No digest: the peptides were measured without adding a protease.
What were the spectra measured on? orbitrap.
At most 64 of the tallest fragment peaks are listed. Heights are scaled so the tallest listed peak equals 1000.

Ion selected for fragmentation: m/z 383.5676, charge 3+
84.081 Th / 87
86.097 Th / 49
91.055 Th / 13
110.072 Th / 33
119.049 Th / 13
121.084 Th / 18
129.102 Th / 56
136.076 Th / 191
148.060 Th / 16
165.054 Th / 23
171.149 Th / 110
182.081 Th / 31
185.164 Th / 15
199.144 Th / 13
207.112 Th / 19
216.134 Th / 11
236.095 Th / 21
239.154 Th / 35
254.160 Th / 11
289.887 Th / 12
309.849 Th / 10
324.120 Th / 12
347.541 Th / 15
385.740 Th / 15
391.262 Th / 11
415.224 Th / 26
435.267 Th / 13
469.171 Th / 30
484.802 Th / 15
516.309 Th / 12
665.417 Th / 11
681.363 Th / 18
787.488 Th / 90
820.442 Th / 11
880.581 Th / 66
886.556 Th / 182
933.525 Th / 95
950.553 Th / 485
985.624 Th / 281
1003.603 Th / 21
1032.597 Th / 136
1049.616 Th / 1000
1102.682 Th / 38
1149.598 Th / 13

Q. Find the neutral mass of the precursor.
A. Neutral mass: 1147.681 Da; formula: (m/z − 1.00728) × 3.

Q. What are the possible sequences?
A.
1. VVIRQRKSY (prob. 0.99)

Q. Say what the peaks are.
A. 84.08 [Imm-K-NH3], 86.10 [Imm-L/I], 136.08 [Imm-Y], 171.15 [a2], 182.08 [y1], 199.14 [b2], 216.13 [internal KS], 516.31 [y8-H2O²⁺], 681.36 [y5], 820.44 [y6-NH3], 880.58 [b7], 933.53 [y7-NH3], 950.55 [y7], 1032.60 [y8-NH3], 1049.62 [y8]

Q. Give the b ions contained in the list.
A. b2 and b7.

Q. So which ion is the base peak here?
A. mz=1049.616; ion=y8; description=the last 8 residues (VIRQRKSY), charge 1+

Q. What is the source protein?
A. Large ribosomal subunit protein uL14 (RPL23, P62829), residues 80 to 88.